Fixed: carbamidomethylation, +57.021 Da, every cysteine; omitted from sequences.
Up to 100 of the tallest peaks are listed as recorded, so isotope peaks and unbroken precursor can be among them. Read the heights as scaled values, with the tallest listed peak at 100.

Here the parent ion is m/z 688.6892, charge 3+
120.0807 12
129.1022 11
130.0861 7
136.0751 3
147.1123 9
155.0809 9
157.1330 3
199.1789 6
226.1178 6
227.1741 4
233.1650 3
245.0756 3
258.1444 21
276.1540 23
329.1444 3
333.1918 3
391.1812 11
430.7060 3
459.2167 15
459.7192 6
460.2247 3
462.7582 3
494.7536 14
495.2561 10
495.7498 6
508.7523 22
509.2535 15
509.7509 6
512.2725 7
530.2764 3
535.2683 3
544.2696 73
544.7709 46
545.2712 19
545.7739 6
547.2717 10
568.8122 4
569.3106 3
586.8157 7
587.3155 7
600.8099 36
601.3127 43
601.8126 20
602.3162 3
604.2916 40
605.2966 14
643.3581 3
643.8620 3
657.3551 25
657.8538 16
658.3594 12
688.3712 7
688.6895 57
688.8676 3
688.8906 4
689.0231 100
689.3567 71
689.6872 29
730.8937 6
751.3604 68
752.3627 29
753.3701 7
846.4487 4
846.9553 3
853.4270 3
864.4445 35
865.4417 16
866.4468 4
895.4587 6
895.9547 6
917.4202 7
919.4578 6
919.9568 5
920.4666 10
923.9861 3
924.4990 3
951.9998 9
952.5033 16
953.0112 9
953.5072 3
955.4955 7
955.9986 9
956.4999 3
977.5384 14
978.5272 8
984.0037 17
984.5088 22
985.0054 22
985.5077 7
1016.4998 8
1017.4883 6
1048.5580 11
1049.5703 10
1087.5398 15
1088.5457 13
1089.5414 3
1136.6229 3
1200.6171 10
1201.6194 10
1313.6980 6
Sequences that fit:
1. PGAM(+15.99)SRPFGVALLFGGVDEK | very high
Elemental formula: C93H146N24O27S | Precursor mass error: -2.5 ppm | Intensity explained: 89% | Protein match: Proteasome subunit alpha type-5 (PSMA5, P28066) | Position in protein: 130-149
Assigned peaks: imm F = 120.0807 | y1-H2O = 129.1022 | y1-NH3 = 130.0861 | y1 = 147.1123 | b2 = 155.0809 | int(LL-CO) = 199.1789 | b3 = 226.1178 | int(LL) = 227.1741 | int(DE) = 245.0756 | y2-H2O = 258.1444 | y2 = 276.1540 | int(GGVD) = 329.1444 | y3 = 391.1812 | b8++ = 430.7060 | b9++ = 459.2167 | b9++ M+1 = 459.7192 | b9++ M+2 = 460.2247 | b10++ = 508.7523 | b10++ M+1 = 509.2535 | b10++ M+2 = 509.7509 | b11-H2O++ = 535.2683 | b11++ = 544.2696 | b11++ M+1 = 544.7709 | b11++ M+2 = 545.2712 | b11++ M+3 = 545.7739 | y5 = 547.2717 | b12++ = 600.8099 | b12++ M+1 = 601.3127 | b12++ M+2 = 601.8126 | b12++ M+3 = 602.3162 | y6 = 604.2916 | y6 M+1 = 605.2966 | b13++ = 657.3551 | b13++ M+1 = 657.8538 | b13++ M+2 = 658.3594 | prec+++ = 688.6895 | prec+++ M+1 = 689.0231 | prec+++ M+2 = 689.3567 | prec+++ M+3 = 689.6872 | b14++ = 730.8937 | y7 = 751.3604 | y7 M+1 = 752.3627 | y7 M+2 = 753.3701 | y16++ = 846.4487 | y16++ M+1 = 846.9553 | b9-CH4SO = 853.4270 | y8 = 864.4445 | y8 M+1 = 865.4417 | y8 M+2 = 866.4468 | b9 = 917.4202 | y19-CH4SO++ = 951.9998 | b10-CH4SO = 952.5033 | b10-CH4SO M+1 = 953.5072 | y18++ = 955.4955 | y18++ M+1 = 955.9986 | y18++ M+2 = 956.4999 | y9 = 977.5384 | y19++ = 984.0037 | y19++ M+1 = 984.5088 | y19++ M+2 = 985.0054 | y19++ M+3 = 985.5077 | b10 = 1016.4998 | y10 = 1048.5580 | y10 M+1 = 1049.5703 | b11 = 1087.5398 | b11 M+1 = 1088.5457 | b11 M+2 = 1089.5414 | b12-CH4SO = 1136.6229 | b12 = 1200.6171 | b12 M+1 = 1201.6194 | b13 = 1313.6980

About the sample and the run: Organism of origin: Homo sapiens. Precursor fragmentation: HCD.